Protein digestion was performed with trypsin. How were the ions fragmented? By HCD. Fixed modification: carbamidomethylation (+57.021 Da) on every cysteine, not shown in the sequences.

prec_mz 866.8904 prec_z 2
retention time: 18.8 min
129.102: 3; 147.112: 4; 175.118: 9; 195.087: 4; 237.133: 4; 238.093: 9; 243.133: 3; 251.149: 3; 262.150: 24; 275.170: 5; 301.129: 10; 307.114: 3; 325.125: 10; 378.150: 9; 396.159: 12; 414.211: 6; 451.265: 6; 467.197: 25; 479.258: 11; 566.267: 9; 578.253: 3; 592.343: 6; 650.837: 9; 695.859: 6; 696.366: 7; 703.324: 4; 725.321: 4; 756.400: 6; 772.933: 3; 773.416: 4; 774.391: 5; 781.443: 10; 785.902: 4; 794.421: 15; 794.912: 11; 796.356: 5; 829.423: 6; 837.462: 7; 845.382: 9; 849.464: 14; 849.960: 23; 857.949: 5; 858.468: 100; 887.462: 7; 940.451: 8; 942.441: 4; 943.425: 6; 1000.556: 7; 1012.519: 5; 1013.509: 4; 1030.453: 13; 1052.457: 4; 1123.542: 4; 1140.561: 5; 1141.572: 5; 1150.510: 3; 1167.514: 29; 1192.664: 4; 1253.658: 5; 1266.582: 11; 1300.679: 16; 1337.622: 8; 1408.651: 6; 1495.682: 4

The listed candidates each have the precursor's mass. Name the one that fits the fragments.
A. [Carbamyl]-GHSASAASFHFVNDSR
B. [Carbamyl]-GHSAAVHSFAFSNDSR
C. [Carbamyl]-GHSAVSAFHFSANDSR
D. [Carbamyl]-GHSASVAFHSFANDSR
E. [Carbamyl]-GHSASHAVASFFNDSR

[Carbamyl]-GHSAAVHSFAFSNDSR, candidate B.

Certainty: 0.99
Ion assignments: 1167.51 = y10; 467.20 = b5; 262.15 = y2; 1030.45 = y9; 396.16 = b4; 1266.58 = y11; 325.13 = b3; 378.15 = b4-H2O; 238.09 = b2; 175.12 = y1; 566.27 = b6; 1337.62 = y12; 943.43 = y8; 1408.65 = y13; 796.36 = y7; 1495.68 = y14; 725.32 = y6; 703.32 = b7; 307.11 = b3-H2O; 578.25 = y5